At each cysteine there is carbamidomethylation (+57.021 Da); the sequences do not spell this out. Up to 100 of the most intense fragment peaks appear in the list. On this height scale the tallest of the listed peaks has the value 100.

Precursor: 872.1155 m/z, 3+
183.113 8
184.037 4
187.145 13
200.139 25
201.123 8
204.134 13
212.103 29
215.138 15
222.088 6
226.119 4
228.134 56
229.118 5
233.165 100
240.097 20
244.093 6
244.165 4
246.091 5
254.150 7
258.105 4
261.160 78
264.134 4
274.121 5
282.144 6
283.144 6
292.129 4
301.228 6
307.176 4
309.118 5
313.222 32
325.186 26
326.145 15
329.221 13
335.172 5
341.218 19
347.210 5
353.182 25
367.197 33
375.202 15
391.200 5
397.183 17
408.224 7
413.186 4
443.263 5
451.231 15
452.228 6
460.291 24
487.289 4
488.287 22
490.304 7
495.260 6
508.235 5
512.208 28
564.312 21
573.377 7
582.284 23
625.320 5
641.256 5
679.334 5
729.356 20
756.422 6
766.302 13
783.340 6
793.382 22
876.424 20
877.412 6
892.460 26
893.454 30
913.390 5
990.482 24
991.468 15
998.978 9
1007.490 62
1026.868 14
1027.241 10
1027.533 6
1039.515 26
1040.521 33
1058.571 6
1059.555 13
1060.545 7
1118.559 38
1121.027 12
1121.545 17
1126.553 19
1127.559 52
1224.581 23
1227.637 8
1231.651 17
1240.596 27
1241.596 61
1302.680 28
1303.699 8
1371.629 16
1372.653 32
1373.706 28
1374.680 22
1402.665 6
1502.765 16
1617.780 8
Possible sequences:
* IFLGGLPNNADEAAIKNFFSQYGK (99%)
PTMs: none; Formula: C121H180N30O35; Calculated mass: 2613.3227 Da; Precursor mass error: +0.7 ppm; Bond coverage: 16 of 23; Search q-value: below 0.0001; From protein: RRM domain-containing protein (DPMN_103556, A0A9D4JZA4); Neutral mass: 2613.325 Da; Order taken from the database: I1-F2, L3-G5, P7-A10, G23-K24
Peak assignments:
* 204.13 = y2
* 367.20 = y3
* 495.26 = y4
* 582.28 = y5
* 729.36 = y6
* 876.42 = y7
* 990.48 = y8
* 1118.56 = y9
* 1231.65 = y10
* 1302.68 = y11
* 1373.71 = y12
* 1502.77 = y13
* 1617.78 = y14
* 1007.49 = y18²⁺
* 261.16 = b2
* 488.29 = b5
* 1241.60 = b12
* 1060.55 = b20²⁺
* 998.98 = y18-NH3²⁺
* 1224.58 = b12-NH3
* 233.17 = a2
* 460.29 = a5
* 228.13 = int LGG
* 313.22 = int AIK
* 325.19 = int LPN
* 326.15 = int PNN
* 341.22 = int LGGL
* 375.20 = int FLGG
* 397.18 = int PNNA
* 512.21 = int PNNAD
* 641.26 = int PNNADE

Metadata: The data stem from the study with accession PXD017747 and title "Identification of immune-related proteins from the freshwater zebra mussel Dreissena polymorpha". The sample was obtained from Dreissena polymorpha. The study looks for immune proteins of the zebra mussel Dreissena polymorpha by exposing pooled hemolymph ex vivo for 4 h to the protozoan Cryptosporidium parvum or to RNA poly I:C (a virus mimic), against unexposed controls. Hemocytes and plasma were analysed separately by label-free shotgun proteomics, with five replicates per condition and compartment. The proteins were cleaved with trypsin. MS instrument: Q Exactive HF.